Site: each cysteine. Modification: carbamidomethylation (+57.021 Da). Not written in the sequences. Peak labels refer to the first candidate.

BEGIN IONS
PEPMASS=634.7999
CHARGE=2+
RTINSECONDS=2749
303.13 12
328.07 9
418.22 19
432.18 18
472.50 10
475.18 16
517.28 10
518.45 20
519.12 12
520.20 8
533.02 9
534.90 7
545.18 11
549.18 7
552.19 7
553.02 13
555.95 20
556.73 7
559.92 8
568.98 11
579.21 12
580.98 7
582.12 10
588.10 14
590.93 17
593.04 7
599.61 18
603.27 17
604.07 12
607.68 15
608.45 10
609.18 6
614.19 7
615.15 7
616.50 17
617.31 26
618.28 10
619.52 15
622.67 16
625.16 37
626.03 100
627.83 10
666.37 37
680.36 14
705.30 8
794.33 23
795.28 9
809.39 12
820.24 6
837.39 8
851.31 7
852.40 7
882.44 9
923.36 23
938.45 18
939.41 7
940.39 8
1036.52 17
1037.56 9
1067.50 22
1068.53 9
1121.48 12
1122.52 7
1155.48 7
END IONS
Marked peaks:
  303.13 y2 +QR
  432.18 y3 +E
  579.21 y4 +F
  666.37 y5 +S
  794.33 y6 +Q
  923.36 y7 +E
  1036.52 y8 +L
  475.18 b4
  603.27 b5 +Q
  837.39 b7 +SF
  328.07 b3-H2O
  820.24 b7-NH3
  809.39 a7
  626.03 precursor-H2O^2
  795.28 y6 iso1
  1037.56 y8 iso1
Putative peptide: MTLEQSFEQR [firm, 99%]
Mods: none
Calculated monoisotopic mass: 1267.5867 Da
Precursor mass error: -1.1 ppm
Share of listed intensity explained: 36%
Cleavages seen: 7 of 9
Measured neutral mass: 1267.585 Da
Residues whose order the peaks leave open: M1-T2, Q9-R10

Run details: The protein sample was treated with trypsin for digestion. Note that fragmentation was by CID. The fragment scans are low resolution (about ±0.5 m/z).